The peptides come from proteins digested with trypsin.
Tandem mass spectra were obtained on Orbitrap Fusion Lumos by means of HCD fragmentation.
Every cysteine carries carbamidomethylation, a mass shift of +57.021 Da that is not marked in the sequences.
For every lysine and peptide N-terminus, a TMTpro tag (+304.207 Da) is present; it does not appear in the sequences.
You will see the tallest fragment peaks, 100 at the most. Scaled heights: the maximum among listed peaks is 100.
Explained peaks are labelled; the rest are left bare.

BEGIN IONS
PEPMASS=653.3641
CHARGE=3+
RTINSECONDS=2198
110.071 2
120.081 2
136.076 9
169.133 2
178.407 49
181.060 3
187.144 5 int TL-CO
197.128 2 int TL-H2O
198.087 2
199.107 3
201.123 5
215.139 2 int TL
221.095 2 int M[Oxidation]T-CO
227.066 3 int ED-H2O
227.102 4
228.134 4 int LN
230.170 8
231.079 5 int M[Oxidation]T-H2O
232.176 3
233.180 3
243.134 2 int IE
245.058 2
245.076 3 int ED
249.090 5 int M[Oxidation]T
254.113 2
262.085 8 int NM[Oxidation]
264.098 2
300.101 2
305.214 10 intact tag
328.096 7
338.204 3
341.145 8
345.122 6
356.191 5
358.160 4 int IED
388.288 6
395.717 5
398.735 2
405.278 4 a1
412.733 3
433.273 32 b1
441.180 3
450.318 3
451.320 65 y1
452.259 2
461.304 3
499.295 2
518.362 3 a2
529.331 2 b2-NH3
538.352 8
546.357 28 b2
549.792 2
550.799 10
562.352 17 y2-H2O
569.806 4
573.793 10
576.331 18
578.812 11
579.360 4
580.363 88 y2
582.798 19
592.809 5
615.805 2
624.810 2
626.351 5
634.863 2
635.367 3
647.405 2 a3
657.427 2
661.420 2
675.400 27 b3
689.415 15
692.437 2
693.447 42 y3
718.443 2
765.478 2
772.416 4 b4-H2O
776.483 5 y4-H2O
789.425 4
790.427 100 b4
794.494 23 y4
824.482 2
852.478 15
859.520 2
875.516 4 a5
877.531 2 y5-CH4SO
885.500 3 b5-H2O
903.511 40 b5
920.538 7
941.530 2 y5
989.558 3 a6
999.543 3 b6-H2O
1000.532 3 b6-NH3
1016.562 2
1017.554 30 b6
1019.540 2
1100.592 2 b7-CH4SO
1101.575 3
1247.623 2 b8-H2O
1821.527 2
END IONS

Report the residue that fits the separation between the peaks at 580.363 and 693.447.
The gap is 113.084, which matches leucine or isoleucine (L/I), residue mass 113.084.

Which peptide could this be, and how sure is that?
QIEDLNM[Oxidation]TLEK
Confidence: 99%
Probably co-isolated: GVDIYPENLNSK/3 at m/z 653.04, with 461.304 b2, 538.352 y2, 576.331 b3, 689.415 b4, 765.478 y4, 852.478 b5